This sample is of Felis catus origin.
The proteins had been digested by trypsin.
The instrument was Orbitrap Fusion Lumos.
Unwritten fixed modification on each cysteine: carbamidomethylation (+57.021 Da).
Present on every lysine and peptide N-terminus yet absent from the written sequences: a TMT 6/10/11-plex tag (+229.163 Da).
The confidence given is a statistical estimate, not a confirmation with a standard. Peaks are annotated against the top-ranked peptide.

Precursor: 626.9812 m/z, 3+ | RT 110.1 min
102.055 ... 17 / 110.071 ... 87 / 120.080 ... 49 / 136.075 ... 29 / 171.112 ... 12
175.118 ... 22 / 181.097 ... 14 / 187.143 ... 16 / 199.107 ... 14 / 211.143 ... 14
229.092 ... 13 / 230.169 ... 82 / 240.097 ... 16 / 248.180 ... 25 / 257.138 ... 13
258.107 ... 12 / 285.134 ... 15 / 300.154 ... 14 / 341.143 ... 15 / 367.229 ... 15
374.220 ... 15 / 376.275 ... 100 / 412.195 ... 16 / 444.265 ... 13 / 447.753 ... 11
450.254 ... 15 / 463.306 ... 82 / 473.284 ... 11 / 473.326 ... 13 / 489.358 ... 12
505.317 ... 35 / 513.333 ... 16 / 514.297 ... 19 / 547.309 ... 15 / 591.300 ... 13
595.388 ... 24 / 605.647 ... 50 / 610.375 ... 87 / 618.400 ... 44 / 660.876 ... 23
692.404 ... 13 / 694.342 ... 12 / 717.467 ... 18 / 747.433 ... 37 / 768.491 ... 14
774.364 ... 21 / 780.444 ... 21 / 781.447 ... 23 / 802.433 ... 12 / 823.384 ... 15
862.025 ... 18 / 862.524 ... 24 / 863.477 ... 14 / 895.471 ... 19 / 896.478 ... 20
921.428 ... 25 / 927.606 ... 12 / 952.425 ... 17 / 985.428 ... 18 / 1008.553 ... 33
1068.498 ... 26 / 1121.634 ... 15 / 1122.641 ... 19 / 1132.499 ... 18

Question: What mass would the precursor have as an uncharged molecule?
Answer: M = (m/z − 1.00728) × 3 = 1877.922 Da.

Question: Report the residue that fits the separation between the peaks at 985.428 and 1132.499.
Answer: The distance between the peaks is 147.071, which fits the residue mass of phenylalanine (F), 147.068.

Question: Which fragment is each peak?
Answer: 110.071 -> Imm-H, 120.080 -> Imm-F, 230.169 -> whole tag, 374.220 -> y4^2, 376.275 -> y1, 444.265 -> b2, 447.753 -> y5^2, 463.306 -> y2, 591.300 -> b3, 605.647 -> precursor-CH4SO^3, 610.375 -> y3, 747.433 -> y4, 774.364 -> b5-CH4SO, 921.428 -> b6-CH4SO, 985.428 -> b6, 1068.498 -> b7-CH4SO, 1132.499 -> b7

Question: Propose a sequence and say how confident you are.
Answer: {"DVM[+15.9949]CSFFHFSK": "95%"}

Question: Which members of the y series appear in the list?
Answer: y1, y2, y3, y4 and y5.

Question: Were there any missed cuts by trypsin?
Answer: None were missed.